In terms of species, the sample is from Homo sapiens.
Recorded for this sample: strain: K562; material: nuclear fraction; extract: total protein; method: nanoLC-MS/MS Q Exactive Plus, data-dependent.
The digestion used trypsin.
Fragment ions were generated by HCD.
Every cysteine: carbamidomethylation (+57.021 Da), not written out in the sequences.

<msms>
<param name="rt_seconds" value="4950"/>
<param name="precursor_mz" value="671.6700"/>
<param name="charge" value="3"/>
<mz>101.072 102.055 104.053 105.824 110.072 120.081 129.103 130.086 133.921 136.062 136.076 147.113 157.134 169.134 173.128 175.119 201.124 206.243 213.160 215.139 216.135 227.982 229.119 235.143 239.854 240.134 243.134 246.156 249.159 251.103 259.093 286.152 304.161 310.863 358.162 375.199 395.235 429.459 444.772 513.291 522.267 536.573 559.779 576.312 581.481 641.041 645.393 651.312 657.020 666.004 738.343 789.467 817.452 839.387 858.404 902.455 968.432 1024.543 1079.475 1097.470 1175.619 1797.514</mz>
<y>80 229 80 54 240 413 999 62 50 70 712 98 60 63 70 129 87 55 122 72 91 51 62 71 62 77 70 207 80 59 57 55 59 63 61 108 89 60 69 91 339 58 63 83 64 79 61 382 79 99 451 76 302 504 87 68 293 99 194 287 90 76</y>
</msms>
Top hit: LQKGGLGYVEETSEFEAR
Confidence: very strong
Modifications: none
Mass error: +1.5 ppm
Intensity explained: 55%
Bond coverage: 10 of 17
Protein's organism: Homo sapiens
Precursor neutral mass: 2011.988 Da
Stretches of unproven order: L1-Y8
Labelled peaks: 175.12 (y1 +R), 246.16 (y2 +A), 375.20 (y3 +E), 522.27 (y4 +F), 651.31 (y5 +E), 738.34 (y6 +S), 839.39 (y7 +T), 968.43 (y8 +E), 1097.47 (y9 +E), 817.45 (b8), 1079.48 (y9-H2O), 789.47 (a8), 201.12 (internal VE-CO), 229.12 (internal VE), 259.09 (internal EE), 358.16 (internal VEE), 101.07 (imm. Q), 102.06 (imm. E), 120.08 (imm. F), 136.08 (imm. Y)